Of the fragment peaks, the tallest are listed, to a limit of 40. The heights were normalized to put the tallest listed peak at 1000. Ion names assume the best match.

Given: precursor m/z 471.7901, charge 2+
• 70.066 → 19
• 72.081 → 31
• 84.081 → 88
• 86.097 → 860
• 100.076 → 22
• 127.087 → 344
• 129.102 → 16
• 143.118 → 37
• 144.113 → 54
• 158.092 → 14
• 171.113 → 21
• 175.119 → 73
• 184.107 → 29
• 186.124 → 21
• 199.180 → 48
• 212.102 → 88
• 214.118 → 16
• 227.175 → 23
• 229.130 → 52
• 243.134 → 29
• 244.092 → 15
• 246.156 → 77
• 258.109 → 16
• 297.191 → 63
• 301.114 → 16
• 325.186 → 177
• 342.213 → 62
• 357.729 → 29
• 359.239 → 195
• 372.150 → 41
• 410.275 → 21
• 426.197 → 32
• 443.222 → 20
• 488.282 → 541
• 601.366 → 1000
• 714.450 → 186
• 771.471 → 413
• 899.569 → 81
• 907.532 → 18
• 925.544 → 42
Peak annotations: Imm-L/I = 86.097; internal GI-CO = 143.118; a1 = 144.113; y1-NH3 = 158.092; internal GI = 171.113; y1 = 175.119; internal IL-CO = 199.180; b2-NH3 = 212.102; internal IL = 227.175; b2 = 229.130; internal LE = 243.134; y2 = 246.156; b3-NH3 = 325.186; b3 = 342.213; y6 2+ = 357.729; y3 = 359.239; y4 = 488.282; y5 = 601.366; y6 = 714.450; y7 = 771.471
Ranking:
  K[Carbamyl]GILELAR 0.85
  [Carbamyl]-KGILELAR 0.05
Too few site-determining ions to place the modification firmly.
Chemical formula: C41H75N13O12
Calculated mass: 941.5658 Da
Precursor error: -0.2 ppm
Share of listed intensity explained: 81%
Backbone bonds with an ion: 7 of 7
From protein: Beta sliding clamp (dnaN, Q9I7C4)
Taxon: Pseudomonas aeruginosa
Precursor neutral mass: 941.566 Da
Order taken from the database: none

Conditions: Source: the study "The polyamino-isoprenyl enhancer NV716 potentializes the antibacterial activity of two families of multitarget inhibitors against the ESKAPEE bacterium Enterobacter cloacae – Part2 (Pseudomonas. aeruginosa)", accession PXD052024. Sample: Pseudomonas aeruginosa BWHPSA046. Recorded for this sample: strain: PAO1; material: total cell lysate; extract: streptavidin enrichment of desthiobiotin-clicked proteins. The proteins underwent trypsin digestion. Analysis was carried out on Q Exactive Plus. Note that fragments of known charge are reported as if singly charged.